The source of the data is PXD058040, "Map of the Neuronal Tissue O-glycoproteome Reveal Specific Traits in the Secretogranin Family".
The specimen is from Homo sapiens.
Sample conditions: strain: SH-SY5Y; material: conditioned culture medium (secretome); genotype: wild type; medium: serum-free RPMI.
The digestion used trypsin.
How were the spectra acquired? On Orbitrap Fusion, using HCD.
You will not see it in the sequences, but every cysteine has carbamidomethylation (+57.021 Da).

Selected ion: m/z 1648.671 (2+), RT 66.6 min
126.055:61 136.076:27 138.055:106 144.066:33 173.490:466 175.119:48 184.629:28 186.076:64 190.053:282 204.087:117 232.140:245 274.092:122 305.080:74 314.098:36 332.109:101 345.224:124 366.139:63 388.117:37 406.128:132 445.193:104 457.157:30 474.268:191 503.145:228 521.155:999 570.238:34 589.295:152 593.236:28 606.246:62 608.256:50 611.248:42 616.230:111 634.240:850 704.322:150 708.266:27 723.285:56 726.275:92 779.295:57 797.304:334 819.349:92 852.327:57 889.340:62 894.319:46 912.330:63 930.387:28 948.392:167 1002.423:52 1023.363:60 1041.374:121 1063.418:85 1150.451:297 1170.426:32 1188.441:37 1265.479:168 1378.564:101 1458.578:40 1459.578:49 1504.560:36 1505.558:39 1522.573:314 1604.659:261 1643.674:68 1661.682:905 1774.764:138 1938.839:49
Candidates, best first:
1. (ac)-M(ox)DTDLYDEFGNYIGPELDSDEDDDELGR, confident, 99%
Elemental formula: C138H198N32O60S
Organism: Homo sapiens
Measured neutral mass: 3295.327 Da
Peak assignments: 175.12 y1+, 232.14 y2+, 345.22 y3+, 474.27 y4+, 589.30 y5+, 704.32 y6+, 819.35 y7+, 948.39 y8+, 1063.42 y9+, 1150.45 y10+, 1265.48 y11+, 1378.56 y12+, 1604.66 y14+, 1661.68 y15+, 1774.76 y16+, 190.05 b1+, 305.08 b2+, 406.13 b3+, 521.16 b4+, 634.24 b5+, 797.30 b6+, 912.33 b7+, 1041.37 b8+, 1188.44 b9+, 1522.57 b12+, 930.39 y8-H2O+, 1643.67 y15-H2O+, 388.12 b3-H2O+, 457.16 b4-CH4SO+, 503.15 b4-H2O+, 570.24 b5-CH4SO+, 616.23 b5-H2O+, 779.30 b6-H2O+, 894.32 b7-H2O+, 1023.36 b8-H2O+, 1170.43 b9-H2O+, 1458.58 b12-CH4SO+, 1504.56 b12-H2O+, 606.25 a5+, 314.10 internal DTD-H2O, 332.11 internal DTD, 445.19 internal DTDL, 136.08 imm Y, 1459.58 b12-CH4SO+ isotope, 1505.56 b12-H2O+ isotope